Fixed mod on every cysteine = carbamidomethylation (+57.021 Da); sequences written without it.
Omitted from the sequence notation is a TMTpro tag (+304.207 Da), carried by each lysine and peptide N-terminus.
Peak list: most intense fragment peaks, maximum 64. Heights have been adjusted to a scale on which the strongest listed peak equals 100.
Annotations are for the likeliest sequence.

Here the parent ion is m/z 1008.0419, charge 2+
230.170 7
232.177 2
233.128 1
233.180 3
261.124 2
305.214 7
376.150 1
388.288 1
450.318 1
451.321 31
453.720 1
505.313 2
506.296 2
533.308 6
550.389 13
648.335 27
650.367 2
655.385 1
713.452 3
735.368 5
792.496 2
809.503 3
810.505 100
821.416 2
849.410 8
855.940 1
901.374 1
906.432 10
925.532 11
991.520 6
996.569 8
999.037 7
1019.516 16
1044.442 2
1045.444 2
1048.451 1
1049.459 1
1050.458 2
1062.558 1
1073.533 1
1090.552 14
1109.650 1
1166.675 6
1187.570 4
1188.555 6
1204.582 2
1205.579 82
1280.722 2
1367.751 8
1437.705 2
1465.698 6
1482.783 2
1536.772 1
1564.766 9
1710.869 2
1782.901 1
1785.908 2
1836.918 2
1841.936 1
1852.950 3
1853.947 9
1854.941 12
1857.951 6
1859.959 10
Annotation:
810.51: y4
1205.58: b9
451.32: y1
648.34: b3
1019.52: b7
1090.55: b8
550.39: y2
925.53: y5
906.43: b6
1564.77: b12
1367.75: y10
996.57: y6
849.41: b5
999.04: precursor-H2O++
305.21: intact tag
533.31: b2
1465.70: b11
1188.56: b9-NH3
991.52: a7
1166.68: y8
735.37: b4
1187.57: b9-H2O
713.45: y3
1482.78: y11
505.31: a2
792.50: y4-H2O
1437.71: a11
1280.72: y9
821.42: a5
261.12: internal PY
1109.65: y7
233.13: internal PY-CO
1073.53: b8-NH3
376.15: internal DPY
1536.77: a12
1062.56: a8
Proposed peptide: PMDSNGLADPYVK (99%)
Mods: only the fixed ones
Chemical formula: C77[13C]14H145N17[15N]4O27S
Cleavages seen: 11 of 12
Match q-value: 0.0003
Organism: Mus musculus

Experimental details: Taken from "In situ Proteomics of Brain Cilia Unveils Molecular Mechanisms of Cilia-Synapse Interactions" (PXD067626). The sample is from Mus musculus. The protease used was trypsin. Which fragmentation method? HCD.